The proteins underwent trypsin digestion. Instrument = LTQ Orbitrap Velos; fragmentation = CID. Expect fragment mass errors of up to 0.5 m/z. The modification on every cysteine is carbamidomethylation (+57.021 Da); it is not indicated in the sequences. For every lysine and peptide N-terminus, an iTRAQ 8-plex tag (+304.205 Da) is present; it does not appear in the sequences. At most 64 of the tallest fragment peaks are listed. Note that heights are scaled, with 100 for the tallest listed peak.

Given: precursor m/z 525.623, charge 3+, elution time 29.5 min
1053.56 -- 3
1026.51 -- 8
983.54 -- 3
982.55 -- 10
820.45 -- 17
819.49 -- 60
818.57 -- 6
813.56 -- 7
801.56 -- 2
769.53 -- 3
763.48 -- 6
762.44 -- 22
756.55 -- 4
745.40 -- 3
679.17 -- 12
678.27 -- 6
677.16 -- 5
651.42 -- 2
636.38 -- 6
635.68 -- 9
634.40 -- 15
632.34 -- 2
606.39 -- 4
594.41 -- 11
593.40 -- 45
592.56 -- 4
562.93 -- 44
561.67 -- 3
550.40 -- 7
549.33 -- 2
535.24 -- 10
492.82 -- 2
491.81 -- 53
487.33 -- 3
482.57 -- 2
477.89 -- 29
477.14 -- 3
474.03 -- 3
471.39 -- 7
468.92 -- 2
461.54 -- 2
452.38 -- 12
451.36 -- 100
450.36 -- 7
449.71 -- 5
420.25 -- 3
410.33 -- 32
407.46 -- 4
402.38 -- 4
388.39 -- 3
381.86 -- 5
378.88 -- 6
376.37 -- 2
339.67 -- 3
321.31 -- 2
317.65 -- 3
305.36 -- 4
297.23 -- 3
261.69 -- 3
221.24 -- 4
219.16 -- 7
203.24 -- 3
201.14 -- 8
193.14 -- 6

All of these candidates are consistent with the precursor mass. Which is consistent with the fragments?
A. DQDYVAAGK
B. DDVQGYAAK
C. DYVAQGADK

Option B.

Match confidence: secure
Peak assignments:
y4++	378.88
b4++	381.86
y5++	407.46
b5++	410.33
b1	420.25
y1	451.36
y1 M+1	452.38
y6++	471.39
b6++	491.81
b2	535.24
b8++	562.93
y3	593.40
y3 M+1	594.41
a3	606.39
b3	634.40
y4	756.55
b4	762.44
b4 M+1	763.48
y5	813.56
b5	819.49
b5 M+1	820.45
b6	982.55
b6 M+1	983.54
b7	1053.56